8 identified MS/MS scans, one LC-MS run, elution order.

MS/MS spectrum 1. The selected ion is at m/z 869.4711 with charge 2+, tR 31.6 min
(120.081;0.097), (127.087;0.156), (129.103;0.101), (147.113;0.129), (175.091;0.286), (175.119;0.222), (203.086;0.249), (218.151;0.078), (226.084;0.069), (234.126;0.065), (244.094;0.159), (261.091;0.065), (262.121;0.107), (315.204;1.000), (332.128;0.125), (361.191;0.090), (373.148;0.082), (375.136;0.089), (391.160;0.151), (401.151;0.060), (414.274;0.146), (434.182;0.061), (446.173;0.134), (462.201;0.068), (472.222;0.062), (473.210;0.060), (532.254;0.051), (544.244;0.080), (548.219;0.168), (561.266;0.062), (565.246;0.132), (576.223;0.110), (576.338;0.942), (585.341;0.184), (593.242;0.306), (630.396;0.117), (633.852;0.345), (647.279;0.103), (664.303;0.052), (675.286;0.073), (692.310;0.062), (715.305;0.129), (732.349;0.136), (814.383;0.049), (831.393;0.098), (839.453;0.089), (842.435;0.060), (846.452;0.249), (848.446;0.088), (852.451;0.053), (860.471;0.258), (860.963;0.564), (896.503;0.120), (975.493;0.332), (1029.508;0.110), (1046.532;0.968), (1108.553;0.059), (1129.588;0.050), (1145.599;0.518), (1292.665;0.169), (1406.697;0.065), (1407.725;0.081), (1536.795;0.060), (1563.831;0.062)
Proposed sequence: ATLADDVRHEALSALR
Assignment confidence: high
Alternative assignments: n/a
Theoretical neutral mass: 1736.9169 Da; Bonds covered: 6 of 15; From protein: Glutamine--fructose-6-phosphate aminotransferase [isomerizing] (glmS, Q726F2); Precursor neutral mass: 1736.928 Da
Fragment matches: 175.119 (y1), 576.338 (y10++), 630.396 (y6), 633.852 (y11++), 842.435 (b8), 860.471 (p-H2O++), 860.963 (p-NH3++), 896.503 (y8), 1108.553 (b10), 1292.665 (b12), 1563.831 (b15)
Further peaks fit a co-eluting peptide: AMENFVAENFGNVPAK/2 at m/z 869.42, with 147.113 (y1), 203.086 (b2), 218.151 (y2), 315.204 (y3), 332.128 (b3), 414.274 (y4), 446.173 (b4), 585.341 (y6), 593.242 (b5), 692.310 (b6), 846.452 (y8), 975.493 (y9), 1046.532 (y10), 1145.599 (y11)

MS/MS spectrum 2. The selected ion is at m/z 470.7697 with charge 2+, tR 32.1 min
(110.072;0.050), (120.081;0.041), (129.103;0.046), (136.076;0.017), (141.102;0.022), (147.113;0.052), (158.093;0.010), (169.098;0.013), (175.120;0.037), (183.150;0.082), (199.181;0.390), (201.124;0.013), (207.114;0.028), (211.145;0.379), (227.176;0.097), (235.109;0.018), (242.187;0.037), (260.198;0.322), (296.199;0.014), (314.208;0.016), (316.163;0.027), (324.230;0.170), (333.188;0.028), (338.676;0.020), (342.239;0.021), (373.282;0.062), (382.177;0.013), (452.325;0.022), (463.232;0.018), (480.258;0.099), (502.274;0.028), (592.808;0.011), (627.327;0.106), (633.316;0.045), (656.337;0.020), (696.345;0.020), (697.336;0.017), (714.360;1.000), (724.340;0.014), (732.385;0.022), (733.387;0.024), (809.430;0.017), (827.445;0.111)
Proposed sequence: IISFFTGR
Assignment confidence: very high
Alternative assignments: n/a
Theoretical neutral mass: 939.5178 Da; Bonds covered: 6 of 7; From protein: Hydroxylamine reductase (hcp, A0A0H3A6S9); Precursor neutral mass: 939.525 Da
Fragment matches: 120.081 (imm F), 158.093 (y1-NH3), 175.120 (y1), 199.181 (a2), 201.124 (internal IS), 207.114 (internal SF-CO), 227.176 (b2), 235.109 (internal SF), 296.199 (b3-H2O), 314.208 (b3), 316.163 (y3-NH3), 333.188 (y3), 382.177 (internal SFF), 463.232 (y4-NH3), 480.258 (y4), 627.327 (y5), 696.345 (y6-H2O), 697.336 (y6-NH3), 714.360 (y6), 809.430 (y7-H2O), 827.445 (y7)

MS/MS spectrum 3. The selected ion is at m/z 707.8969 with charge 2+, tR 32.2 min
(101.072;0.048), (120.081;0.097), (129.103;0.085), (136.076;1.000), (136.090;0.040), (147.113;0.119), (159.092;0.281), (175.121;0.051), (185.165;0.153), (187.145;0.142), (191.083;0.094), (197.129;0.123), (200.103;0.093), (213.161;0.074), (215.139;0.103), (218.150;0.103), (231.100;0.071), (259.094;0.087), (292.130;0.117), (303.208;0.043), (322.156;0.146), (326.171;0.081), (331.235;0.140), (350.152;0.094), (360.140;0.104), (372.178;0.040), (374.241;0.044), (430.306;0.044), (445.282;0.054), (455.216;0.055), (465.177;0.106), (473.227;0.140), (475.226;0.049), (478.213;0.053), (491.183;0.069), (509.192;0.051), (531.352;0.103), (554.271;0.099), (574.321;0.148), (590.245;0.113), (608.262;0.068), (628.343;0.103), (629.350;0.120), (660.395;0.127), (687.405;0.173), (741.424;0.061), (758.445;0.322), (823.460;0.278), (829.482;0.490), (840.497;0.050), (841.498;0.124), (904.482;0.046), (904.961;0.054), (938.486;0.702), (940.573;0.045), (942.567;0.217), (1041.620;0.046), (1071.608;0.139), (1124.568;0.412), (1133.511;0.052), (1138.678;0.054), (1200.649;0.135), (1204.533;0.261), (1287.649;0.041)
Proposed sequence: LTEELAALEAAGVK
Assignment confidence: very high
Alternative assignments: n/a
Theoretical neutral mass: 1413.7715 Da; Bonds covered: 10 of 13; From protein: Ribulose-phosphate 3-epimerase (rpe, Q728S2); Precursor neutral mass: 1413.779 Da
Fragment matches: 129.103 (y1-H2O), 147.113 (y1), 187.145 (a2), 197.129 (b2-H2O), 200.103 (internal AAG), 215.139 (b2), 326.171 (b3-H2O), 360.140 (internal TEE), 372.178 (internal EEL), 374.241 (y4), 445.282 (y5), 455.216 (b4-H2O), 473.227 (b4), 574.321 (y6), 687.405 (y7), 741.424 (y8-NH3), 758.445 (y8), 823.460 (b8-H2O), 829.482 (y9), 942.567 (y10), 1071.608 (y11), 1200.649 (y12)
Further peaks fit a co-eluting peptide: GAYWDYETVIAK/2 at m/z 708.35, with 218.150 (y2), 292.130 (b3), 331.235 (y3), 430.306 (y4), 478.213 (b4), 531.352 (y5), 660.395 (y6), 938.486 (y8), 1124.568 (y9)

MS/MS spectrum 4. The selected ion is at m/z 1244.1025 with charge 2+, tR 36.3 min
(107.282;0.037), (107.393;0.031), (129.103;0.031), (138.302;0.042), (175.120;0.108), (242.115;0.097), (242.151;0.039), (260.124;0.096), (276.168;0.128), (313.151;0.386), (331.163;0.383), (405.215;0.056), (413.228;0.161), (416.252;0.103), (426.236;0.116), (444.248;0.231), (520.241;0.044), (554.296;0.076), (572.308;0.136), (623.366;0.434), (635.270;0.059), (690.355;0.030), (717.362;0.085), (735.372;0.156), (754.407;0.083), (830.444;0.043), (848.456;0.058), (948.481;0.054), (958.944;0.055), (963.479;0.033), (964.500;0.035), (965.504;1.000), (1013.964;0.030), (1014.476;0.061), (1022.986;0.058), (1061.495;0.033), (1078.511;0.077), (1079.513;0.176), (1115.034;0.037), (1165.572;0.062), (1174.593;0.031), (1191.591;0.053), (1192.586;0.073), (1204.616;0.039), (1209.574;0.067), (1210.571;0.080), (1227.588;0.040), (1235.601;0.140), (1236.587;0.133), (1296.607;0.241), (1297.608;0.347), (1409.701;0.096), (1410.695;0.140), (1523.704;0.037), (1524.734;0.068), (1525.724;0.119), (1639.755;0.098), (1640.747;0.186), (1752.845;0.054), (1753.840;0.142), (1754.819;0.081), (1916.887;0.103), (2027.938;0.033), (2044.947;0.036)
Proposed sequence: SATAIQYLDDISEDPNMPIHTR
Assignment confidence: very high
Alternative assignments: n/a
Theoretical neutral mass: 2486.1748 Da; Bonds covered: 16 of 21; From protein: UPF0147 protein MMP1188 (MMP1188, Q6LY05); Precursor neutral mass: 2486.190 Da
Fragment matches: 175.120 (y1), 242.115 (b3-H2O), 242.151 (internal IQ), 260.124 (b3), 276.168 (y2), 313.151 (b4-H2O), 331.163 (b4), 405.215 (internal IQY), 413.228 (y3), 416.252 (a5), 426.236 (b5-H2O), 444.248 (b5), 520.241 (internal QYLD), 554.296 (b6-H2O), 572.308 (b6), 623.366 (y5), 717.362 (b7-H2O), 735.372 (b7), 754.407 (y6), 830.444 (b8-H2O), 848.456 (b8), 948.481 (y8-NH3), 963.479 (b9), 965.504 (y8), 1013.964 (y17-NH3++), 1078.511 (b10), 1191.591 (b11), 1192.586 (b11 isotope), 1209.574 (y10), 1210.571 (y10 isotope), 1296.607 (y11), 1297.608 (y11 isotope), 1409.701 (y12), 1410.695 (y12 isotope), 1639.755 (y14), 1640.747 (y14 isotope), 1752.845 (y15)

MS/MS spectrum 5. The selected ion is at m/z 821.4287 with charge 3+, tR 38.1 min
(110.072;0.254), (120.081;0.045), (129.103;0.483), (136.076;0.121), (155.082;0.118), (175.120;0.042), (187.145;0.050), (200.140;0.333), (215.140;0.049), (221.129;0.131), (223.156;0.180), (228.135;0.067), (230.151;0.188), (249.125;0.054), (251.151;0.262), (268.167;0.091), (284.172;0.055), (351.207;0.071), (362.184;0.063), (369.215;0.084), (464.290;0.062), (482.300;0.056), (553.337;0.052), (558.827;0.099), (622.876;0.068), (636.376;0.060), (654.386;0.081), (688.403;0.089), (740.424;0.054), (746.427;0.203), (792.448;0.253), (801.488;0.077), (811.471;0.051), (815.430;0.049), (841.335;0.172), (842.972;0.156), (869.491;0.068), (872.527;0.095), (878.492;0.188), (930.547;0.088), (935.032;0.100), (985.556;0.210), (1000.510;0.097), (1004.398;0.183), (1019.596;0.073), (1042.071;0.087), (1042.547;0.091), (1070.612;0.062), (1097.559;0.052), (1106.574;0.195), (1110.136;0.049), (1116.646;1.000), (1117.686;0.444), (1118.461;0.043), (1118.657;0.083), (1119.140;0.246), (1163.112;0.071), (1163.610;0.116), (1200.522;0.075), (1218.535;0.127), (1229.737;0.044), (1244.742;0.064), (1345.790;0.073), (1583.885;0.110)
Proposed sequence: HLESGSDDYLTKPFAISELLAR
Assignment confidence: very high
Alternative assignments: n/a
Theoretical neutral mass: 2461.2489 Da; Bonds covered: 12 of 21; From protein: DNA-binding response regulator (DVU_2588, Q728L5); Precursor neutral mass: 2461.264 Da
Fragment matches: 110.072 (imm H), 120.081 (imm F), 136.076 (imm Y), 175.120 (y1), 187.145 (internal LT-CO), 215.140 (internal LT), 223.156 (a2), 230.151 (internal TK), 251.151 (b2), 362.184 (b3-H2O), 558.827 (y10++), 622.876 (y11++), 688.403 (y6), 801.488 (y7), 811.471 (y14++), 815.430 (p-H2O+++), 841.335 (b8), 872.527 (y8), 1004.398 (b9), 1019.596 (y9), 1097.559 (y20-H2O++), 1106.574 (y20++), 1116.646 (y10), 1163.112 (y21++), 1163.610 (y21++ isotope), 1200.522 (b11-H2O), 1218.535 (b11), 1244.742 (y11), 1345.790 (y12)

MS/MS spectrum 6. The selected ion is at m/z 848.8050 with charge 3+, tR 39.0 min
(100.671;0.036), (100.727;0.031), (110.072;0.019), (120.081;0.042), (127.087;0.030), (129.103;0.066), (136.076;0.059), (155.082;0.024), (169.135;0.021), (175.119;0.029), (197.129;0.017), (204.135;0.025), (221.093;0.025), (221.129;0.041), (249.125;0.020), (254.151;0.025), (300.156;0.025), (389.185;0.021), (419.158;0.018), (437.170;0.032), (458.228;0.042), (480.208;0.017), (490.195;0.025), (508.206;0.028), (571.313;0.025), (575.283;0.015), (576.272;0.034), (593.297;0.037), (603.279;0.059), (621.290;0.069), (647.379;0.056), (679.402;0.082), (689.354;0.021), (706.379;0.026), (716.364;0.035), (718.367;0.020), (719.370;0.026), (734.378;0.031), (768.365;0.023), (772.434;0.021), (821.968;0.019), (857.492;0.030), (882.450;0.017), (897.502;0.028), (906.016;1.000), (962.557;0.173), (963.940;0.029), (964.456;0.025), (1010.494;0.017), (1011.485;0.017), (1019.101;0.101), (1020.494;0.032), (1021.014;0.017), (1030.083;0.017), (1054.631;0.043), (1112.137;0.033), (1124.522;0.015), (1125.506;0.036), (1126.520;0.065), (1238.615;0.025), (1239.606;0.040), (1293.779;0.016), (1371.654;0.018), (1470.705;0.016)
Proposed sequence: YGTDALIPAVADASGSQVITVALRR
Assignment confidence: high
Alternative assignments: n/a
Theoretical neutral mass: 2543.3708 Da; Bonds covered: 11 of 24; From protein: Thiazole synthase (thiG, Q72AA3); Precursor neutral mass: 2543.393 Da
Fragment matches: 136.076 (imm Y), 175.119 (y1), 221.093 (b2), 300.156 (internal DAL), 419.158 (b4-H2O), 437.170 (b4), 480.208 (a5), 490.195 (b5-H2O), 508.206 (b5), 593.297 (a6), 603.279 (b6-H2O), 621.290 (b6), 679.402 (y13++), 706.379 (a7), 716.364 (b7-H2O), 734.378 (b7), 772.434 (y15++), 821.968 (y16++), 857.492 (y17++), 897.502 (y18-NH3++), 906.016 (y18++), 962.557 (y19++), 1019.101 (y20++), 1054.631 (y21++), 1112.137 (y22++)

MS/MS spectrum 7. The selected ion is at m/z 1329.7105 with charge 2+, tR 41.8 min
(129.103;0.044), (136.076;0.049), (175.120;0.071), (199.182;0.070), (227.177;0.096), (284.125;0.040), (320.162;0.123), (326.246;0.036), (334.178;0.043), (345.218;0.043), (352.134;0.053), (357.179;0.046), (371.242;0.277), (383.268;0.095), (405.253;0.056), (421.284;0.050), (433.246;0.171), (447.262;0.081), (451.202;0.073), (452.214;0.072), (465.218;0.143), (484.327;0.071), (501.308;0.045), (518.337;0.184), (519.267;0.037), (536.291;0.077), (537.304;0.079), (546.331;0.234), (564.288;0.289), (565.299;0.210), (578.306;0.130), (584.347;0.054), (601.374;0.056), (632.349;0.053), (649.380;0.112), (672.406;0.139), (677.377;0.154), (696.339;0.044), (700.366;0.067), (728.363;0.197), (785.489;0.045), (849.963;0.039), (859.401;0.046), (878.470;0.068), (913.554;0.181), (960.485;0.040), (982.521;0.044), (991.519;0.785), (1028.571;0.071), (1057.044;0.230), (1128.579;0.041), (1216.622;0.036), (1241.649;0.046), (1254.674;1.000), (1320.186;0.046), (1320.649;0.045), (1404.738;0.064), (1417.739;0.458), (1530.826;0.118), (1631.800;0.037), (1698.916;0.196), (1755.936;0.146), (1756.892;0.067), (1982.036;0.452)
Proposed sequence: LIVGYMPEGPALYPEDQISTLPVR
Assignment confidence: very high
Alternative assignments: n/a
Theoretical neutral mass: 2657.3775 Da; Bonds covered: 17 of 23; From protein: GTPase Era (era, Q72G11); Precursor neutral mass: 2657.406 Da
Fragment matches: 136.076 (imm Y), 175.120 (y1), 199.182 (a2), 227.177 (b2), 284.125 (internal PEG), 320.162 (internal VGY), 326.246 (b3), 352.134 (internal GYM), 357.179 (internal DQI), 371.242 (y3), 383.268 (b4), 433.246 (internal IVGY), 451.202 (internal VGYM), 452.214 (internal PEGPA), 484.327 (y4), 518.337 (a5), 546.331 (b5), 565.299 (internal PEGPAL), 649.380 (a6), 672.406 (y6), 677.377 (b6), 700.366 (y12-H2O++), 785.489 (y7), 849.963 (y15++), 878.470 (y16++), 913.554 (y8), 960.485 (b9), 982.521 (y18-H2O++), 991.519 (y18++), 1028.571 (y9), 1057.044 (y19++), 1128.579 (b11), 1216.622 (y22++), 1254.674 (y11), 1404.738 (b13), 1417.739 (y12), 1530.826 (y13), 1698.916 (y15), 1755.936 (y16), 1982.036 (y18)

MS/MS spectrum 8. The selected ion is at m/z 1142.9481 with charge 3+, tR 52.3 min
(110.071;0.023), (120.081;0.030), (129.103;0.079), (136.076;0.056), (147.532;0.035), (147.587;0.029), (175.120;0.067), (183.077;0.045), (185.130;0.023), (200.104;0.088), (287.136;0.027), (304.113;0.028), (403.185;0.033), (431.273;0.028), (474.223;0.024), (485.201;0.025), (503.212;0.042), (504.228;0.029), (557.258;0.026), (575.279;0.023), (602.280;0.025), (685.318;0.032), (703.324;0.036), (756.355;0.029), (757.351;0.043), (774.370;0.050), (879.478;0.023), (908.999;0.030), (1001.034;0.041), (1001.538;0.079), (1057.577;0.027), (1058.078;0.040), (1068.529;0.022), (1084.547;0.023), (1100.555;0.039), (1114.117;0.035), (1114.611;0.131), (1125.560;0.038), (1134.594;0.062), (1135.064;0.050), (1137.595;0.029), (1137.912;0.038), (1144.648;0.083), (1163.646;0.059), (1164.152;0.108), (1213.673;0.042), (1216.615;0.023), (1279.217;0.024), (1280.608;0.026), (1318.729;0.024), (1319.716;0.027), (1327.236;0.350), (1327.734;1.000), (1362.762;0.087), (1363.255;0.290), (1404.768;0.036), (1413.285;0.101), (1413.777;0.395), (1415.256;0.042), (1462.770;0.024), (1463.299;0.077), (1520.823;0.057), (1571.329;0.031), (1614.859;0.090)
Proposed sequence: AQSTDVTAPMVVLINAGSASASEIVAGALRDQKR
Assignment confidence: high
Alternative assignments: n/a
Theoretical neutral mass: 3425.7937 Da; Bonds covered: 12 of 33; From protein: Carboxyl-terminal protease (DVU_2336, Q729L4); Precursor neutral mass: 3425.822 Da
Fragment matches: 175.120 (y1), 183.077 (b2-NH3), 200.104 (b2), 287.136 (b3), 304.113 (internal STD), 403.185 (internal STDV), 431.273 (y3), 485.201 (b5-H2O), 503.212 (b5), 602.280 (b6), 685.318 (b7-H2O), 703.324 (b7), 756.355 (b8-H2O), 757.351 (b8-NH3), 774.370 (b8), 1001.034 (y20++), 1001.538 (y20++ isotope), 1057.577 (y21++), 1058.078 (y21++ isotope), 1114.117 (y22++), 1163.646 (y23++), 1164.152 (y23++ isotope), 1318.729 (y26-NH3++), 1327.236 (y26++), 1327.734 (y26++ isotope), 1362.762 (y27++), 1404.768 (y28-NH3++), 1413.285 (y28++)

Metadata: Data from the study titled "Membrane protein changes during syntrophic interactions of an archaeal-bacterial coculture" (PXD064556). Organisms in this study: Nitratidesulfovibrio vulgaris str. Hildenborough and Methanococcus maripaludis S2. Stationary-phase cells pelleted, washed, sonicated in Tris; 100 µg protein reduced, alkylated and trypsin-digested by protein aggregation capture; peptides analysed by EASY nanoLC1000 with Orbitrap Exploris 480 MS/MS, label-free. Conditions of this sample: material: whole cells; medium: CCMA medium, anaerobic, 37 °C; time: stationary phase. Protease for the digest: trypsin. Instrument: Orbitrap Exploris 480; fragmentation: HCD.